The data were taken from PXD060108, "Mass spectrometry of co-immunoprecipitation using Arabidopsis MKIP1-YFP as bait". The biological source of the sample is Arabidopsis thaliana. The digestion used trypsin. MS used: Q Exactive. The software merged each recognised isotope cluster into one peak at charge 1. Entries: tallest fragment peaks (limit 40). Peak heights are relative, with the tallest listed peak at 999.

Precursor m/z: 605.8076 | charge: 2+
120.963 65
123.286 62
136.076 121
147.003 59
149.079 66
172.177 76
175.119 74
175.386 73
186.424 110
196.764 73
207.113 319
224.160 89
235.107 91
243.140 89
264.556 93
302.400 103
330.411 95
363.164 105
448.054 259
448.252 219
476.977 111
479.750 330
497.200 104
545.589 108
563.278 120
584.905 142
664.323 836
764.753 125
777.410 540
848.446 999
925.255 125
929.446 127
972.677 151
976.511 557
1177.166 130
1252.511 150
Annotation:
m/z 175.119: y1 +R
m/z 448.252: y4 +SVS
m/z 563.278: y5 +D
m/z 664.323: y6 +T
m/z 777.410: y7 +L
m/z 848.446: y8 +A
m/z 976.511: y9 +Q
m/z 235.107: b2 +AY
m/z 363.164: b3 +Q
m/z 479.750: y9-H2O++
m/z 207.113: a2
m/z 136.076: imm Y
Sequences that fit:
1. AYQALTDSVSR: confident
Modifications: none; Matched intensity: 62%; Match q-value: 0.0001; Measured neutral mass: 1209.601 Da; Residues whose order the peaks leave open: A1-Y2, S8-S10